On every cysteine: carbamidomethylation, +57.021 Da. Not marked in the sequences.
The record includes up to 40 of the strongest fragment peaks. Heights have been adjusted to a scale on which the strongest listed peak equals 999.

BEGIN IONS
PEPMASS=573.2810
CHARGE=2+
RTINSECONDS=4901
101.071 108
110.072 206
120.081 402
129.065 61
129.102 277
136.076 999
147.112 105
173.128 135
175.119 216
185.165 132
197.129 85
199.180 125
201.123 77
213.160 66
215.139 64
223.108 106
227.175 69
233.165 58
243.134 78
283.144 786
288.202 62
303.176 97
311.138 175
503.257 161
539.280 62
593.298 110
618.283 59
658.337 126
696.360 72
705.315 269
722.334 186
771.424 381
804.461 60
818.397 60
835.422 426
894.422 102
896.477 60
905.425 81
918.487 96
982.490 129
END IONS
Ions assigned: 147.112: y1; 593.298: y5; 722.334: y6; 835.422: y7; 982.490: y8; 311.138: b2; 129.102: y1-H2O; 658.337: y6-CH4SO; 705.315: y6-NH3; 771.424: y7-CH4SO; 818.397: y7-NH3; 918.487: y8-CH4SO; 283.144: a2; 215.139: internal LE-CO; 243.134: internal LE; 120.081: F immonium; 136.076: Y immonium
Likeliest peptide: YFLEEM(+15.99)GIK
Confidence: 0.99
Modified residues: oxidation on M6; Formula: C53H80N10O16S; Mass error: -0.0 ppm; Matched intensity: 67%; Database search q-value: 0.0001; Stretches of unproven order: E5-I8

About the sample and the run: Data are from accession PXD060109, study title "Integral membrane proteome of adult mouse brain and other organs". Source organism: Mus musculus. Sample conditions: genotype: wild type; material: spleen; extract: integral membrane fraction (carbonate-extracted); time: adult. Protease used: trypsin.